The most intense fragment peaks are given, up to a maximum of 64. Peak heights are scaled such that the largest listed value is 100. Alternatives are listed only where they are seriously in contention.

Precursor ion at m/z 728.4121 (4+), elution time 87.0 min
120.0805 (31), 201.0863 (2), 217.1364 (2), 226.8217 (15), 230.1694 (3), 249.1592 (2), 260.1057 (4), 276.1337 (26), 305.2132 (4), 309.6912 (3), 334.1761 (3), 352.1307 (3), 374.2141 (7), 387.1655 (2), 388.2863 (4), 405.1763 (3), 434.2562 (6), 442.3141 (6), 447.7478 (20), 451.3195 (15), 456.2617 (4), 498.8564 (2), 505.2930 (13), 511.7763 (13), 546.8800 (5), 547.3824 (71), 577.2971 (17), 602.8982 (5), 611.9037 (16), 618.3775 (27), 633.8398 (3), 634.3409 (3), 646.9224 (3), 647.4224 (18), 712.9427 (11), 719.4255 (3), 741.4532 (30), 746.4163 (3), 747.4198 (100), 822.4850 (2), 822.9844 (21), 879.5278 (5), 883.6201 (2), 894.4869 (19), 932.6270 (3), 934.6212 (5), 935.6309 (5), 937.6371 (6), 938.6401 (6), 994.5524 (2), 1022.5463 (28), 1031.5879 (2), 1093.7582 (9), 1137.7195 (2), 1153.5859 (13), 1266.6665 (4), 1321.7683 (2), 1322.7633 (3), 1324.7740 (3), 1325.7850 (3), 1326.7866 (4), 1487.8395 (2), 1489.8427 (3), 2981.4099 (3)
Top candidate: [TMTpro]-EALEFQMLYGMAEPIK[TMTpro]K[TMTpro] (0.99)
Modifications: a TMTpro tag on the N-terminus, a TMTpro tag on K16 and a TMTpro tag on K17
Molecular formula: C115[13C]21H219N23[15N]6O35S2
Calculated monoisotopic mass: 2909.6216 Da
Precursor error: -0.8 ppm
Share of listed intensity explained: 76%
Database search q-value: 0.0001
Precursor neutral mass: 2909.619 Da
Residues whose order the peaks leave open: none
Assigned peaks: 120.0805 imm F | 201.0863 internal AE | 260.1057 internal QM | 276.1337 internal FQ | 305.2132 cleaved tag | 334.1761 internal LYG | 352.1307 internal YGM | 387.1655 internal EFQ-H2O | 405.1763 internal EFQ | 434.2562 b1 | 442.3141 y2 2+ | 451.3195 y1 | 498.8564 y3 2+ | 505.2930 b2 | 547.3824 y4 2+ | 602.8982 y5-H2O 2+ | 611.9037 y5 2+ | 618.3775 b3 | 647.4224 y6 2+ | 712.9427 y7 2+ | 719.4255 a4 | 741.4532 y8 2+ | 747.4198 b4 | 822.9844 y9 2+ | 879.5278 y10 2+ | 883.6201 y2 | 894.4869 b5 | 994.5524 a6 | 1022.5463 b6 | 1093.7582 y4 | 1153.5859 b7 | 1266.6665 b8

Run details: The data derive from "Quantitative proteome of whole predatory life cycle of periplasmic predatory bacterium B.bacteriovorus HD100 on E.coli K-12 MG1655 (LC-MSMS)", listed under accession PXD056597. Source organism: Bdellovibrio bacteriovorus HD100. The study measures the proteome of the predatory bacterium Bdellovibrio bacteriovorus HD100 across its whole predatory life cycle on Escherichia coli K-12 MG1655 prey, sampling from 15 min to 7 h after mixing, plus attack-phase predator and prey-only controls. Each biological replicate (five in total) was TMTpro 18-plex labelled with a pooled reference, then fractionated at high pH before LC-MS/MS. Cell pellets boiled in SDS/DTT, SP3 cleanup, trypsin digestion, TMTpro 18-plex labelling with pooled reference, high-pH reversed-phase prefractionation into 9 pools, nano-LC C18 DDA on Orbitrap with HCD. Experimental condition: strain: HD100 and K-12 MG1655; material: cell pellet; genotype: wild type; medium: Ca/HEPES buffer. The digestion used trypsin. The peptides were measured on Orbitrap Fusion Lumos.